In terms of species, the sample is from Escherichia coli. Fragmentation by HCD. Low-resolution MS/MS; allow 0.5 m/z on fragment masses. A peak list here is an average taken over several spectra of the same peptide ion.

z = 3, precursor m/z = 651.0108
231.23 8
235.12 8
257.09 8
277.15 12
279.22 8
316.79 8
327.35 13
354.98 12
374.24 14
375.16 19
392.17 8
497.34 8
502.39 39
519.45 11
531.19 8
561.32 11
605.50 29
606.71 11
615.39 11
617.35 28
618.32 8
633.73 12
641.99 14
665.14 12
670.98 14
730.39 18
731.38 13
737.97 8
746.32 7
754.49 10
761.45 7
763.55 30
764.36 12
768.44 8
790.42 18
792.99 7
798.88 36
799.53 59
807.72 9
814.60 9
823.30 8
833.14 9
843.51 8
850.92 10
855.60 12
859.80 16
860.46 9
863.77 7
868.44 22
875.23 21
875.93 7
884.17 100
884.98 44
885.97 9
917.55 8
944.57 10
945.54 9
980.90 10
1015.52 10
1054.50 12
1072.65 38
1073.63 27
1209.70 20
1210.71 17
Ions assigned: 884.17: y17++ | 502.39: y4 | 1072.65: y10 | 798.88: y15++ | 763.55: y14++ | 605.50: y11++ | 617.35: y5 | 1073.63: y10 13C | 1209.70: y11 | 730.39: y6 | 1210.71: y11 13C | 670.98: y12++ | 855.60: y16++ | 1015.52: y9 | 944.57: y8 | 843.51: y7 | 618.32: y5 13C
Proposed peptide: ALGIAGQMHGATLLDAQQR (secure)
Modified residues: none | Chemical formula: C82H139N27O26S | Monoisotopic mass: 1950.0105 Da | Share of listed intensity explained: 43% | Backbone bonds with an ion: 13 of 18 | Residues whose order the peaks leave open: A1-L2, G6-Q7, A16-R19